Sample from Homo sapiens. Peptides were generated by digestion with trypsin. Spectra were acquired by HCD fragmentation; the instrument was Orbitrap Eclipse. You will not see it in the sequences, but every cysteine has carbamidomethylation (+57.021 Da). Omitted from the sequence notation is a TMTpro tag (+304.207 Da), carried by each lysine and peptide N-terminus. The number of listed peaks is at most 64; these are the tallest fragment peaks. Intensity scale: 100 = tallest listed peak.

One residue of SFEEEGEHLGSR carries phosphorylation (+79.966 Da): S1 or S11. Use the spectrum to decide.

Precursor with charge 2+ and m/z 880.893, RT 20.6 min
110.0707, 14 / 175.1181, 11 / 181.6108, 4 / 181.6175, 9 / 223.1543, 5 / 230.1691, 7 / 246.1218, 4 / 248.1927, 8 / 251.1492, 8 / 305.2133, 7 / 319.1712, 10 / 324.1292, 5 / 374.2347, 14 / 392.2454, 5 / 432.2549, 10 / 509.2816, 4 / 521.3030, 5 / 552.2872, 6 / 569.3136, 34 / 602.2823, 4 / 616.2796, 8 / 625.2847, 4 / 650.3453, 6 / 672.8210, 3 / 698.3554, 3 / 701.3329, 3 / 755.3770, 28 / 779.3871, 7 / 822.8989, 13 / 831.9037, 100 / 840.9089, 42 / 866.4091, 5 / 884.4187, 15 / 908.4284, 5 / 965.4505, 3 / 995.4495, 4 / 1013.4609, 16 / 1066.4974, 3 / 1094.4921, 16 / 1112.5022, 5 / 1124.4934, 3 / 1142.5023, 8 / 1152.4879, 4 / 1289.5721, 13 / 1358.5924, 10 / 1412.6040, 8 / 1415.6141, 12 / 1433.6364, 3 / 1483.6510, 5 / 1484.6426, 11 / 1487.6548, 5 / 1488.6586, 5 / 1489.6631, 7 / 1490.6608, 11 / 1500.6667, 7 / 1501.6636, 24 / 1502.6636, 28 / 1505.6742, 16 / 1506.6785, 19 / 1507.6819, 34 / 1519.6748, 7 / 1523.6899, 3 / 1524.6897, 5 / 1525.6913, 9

The observation of y5 at 569.3136, y7 at 755.3770 and y9 at 1013.4609 is consistent with S1 and inconsistent with S11. The site is S1, and the peptide is written S[Phospho]FEEEGEHLGSR.

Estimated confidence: 99%
Peaks accounted for:
m/z 175.1181: y1
m/z 319.1712: y3
m/z 432.2549: y4
m/z 569.3136: y5
m/z 698.3554: y6
m/z 755.3770: y7
m/z 884.4187: y8
m/z 1013.4609: y9
m/z 1142.5023: y10
m/z 1289.5721: y11
m/z 552.2872: y5-NH3
m/z 866.4091: y8-H2O
m/z 995.4495: y9-H2O
m/z 1124.4934: y10-H2O
m/z 521.3030: b2-H3PO4
m/z 650.3453: b3-H3PO4
m/z 779.3871: b4-H3PO4
m/z 908.4284: b5-H3PO4
m/z 965.4505: b6-H3PO4
m/z 1094.4921: b7-H3PO4
m/z 616.2796: b8-H3PO4++
m/z 672.8210: b9-H3PO4++
m/z 701.3329: b10-H3PO4++
m/z 831.9037: prec-H3PO4++
m/z 223.1543: int(HL-CO)
m/z 251.1492: int(HL)
m/z 324.1292: int(GEH)
m/z 110.0707: imm(H)
m/z 305.2133: cleaved tag